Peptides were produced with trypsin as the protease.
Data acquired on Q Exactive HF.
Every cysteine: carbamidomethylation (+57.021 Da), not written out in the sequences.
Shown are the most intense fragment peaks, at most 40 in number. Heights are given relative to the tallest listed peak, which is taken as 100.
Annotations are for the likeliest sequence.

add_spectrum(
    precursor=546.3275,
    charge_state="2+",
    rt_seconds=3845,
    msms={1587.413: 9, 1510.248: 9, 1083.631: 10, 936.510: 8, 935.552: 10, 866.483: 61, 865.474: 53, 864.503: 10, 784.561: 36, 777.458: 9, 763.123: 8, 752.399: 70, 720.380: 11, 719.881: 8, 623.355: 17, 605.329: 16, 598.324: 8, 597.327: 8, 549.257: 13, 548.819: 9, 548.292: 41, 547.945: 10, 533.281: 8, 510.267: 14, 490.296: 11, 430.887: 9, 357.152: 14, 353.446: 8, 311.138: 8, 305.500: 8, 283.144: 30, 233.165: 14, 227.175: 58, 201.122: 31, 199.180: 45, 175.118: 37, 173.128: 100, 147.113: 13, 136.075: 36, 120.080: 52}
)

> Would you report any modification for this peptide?
No, none.

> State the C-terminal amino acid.
R, that is, arginine.

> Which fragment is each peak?
120.080: immonium F; 175.118: y1; 199.180: a2; 227.175: b2; 490.296: y4; 605.329: y5; 752.399: y6; 865.474: y7

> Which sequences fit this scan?
ILIFDTTLR
Assignment confidence: 0.99
Close rivals: nothing close

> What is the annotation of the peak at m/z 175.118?
At m/z 175.118 the ion is y1, which denotes the last residue (R), charge 1+.